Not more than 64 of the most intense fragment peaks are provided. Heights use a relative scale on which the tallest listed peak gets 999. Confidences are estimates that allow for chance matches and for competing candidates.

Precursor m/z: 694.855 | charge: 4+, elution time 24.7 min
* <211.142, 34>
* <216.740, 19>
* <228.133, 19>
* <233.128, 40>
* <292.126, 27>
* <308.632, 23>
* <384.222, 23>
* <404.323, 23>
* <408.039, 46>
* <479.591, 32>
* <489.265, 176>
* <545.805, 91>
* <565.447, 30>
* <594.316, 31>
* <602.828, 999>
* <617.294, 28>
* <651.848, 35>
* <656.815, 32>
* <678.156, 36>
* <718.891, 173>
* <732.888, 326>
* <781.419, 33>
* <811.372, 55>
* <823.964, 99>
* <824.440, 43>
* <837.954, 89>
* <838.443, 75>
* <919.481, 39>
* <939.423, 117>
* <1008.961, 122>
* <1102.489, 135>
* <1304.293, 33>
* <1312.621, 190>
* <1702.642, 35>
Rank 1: RVARPGPQDLNPYPIYQDPYNFR
Est. probability: 90%
Modified residues: none; Calculated mass: 2775.3881 Da; Matched intensity: 73%; Bonds covered: 8 of 22; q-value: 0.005; Protein match: TonB-dependent receptor (CCNA_00858, A0A0H3C6P3); Location: 493-515; Organism: Caulobacter vibrioides
Fragment matches:
* <211.142, 34> <int PI>
* <216.740, 19> <?>
* <228.133, 19> <int LN>
* <233.128, 40> <?>
* <292.126, 27> <int YQ>
* <308.632, 23> <?>
* <384.222, 23> <?>
* <404.323, 23> <?>
* <408.039, 46> <?>
* <479.591, 32> <?>
* <489.265, 176> <b9²⁺>
* <545.805, 91> <b10²⁺>
* <565.447, 30> <?>
* <594.316, 31> <b11-NH3²⁺>
* <602.828, 999> <b11²⁺>
* <617.294, 28> <int PIYQD>
* <651.848, 35> <?>
* <656.815, 32> <y10²⁺>
* <678.156, 36> <?>
* <718.891, 173> <?>
* <732.888, 326> <b13²⁺>
* <781.419, 33> <b14²⁺>
* <811.372, 55> <y6>
* <823.964, 99> <?>
* <824.440, 43> <?>
* <837.954, 89> <b15²⁺>
* <838.443, 75> <?>
* <919.481, 39> <b16²⁺>
* <939.423, 117> <y7>
* <1008.961, 122> <?>
* <1102.489, 135> <y8>
* <1304.293, 33> <?>
* <1312.621, 190> <y10>
* <1702.642, 35> <?>

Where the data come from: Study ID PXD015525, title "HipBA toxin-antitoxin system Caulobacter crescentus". The sample was sourced from Caulobacter vibrioides NA1000. Cells lysed by pressure disruption, TCA/acetone protein precipitation, Lys-C/trypsin digestion, SCX fractionation, Fe-IMAC phosphopeptide enrichment; nano-LC C18 reversed phase, Q Exactive data-dependent MS/MS, positive mode. Sample details: strain: NA1000; material: cells; genotype: wild type; time: exponential phase; medium: PYE; extract: SCX fraction, IMAC phosphopeptide enrichment. The proteins were cleaved with trypsin. The instrument in this experiment was Q Exactive; ions were fragmented by HCD.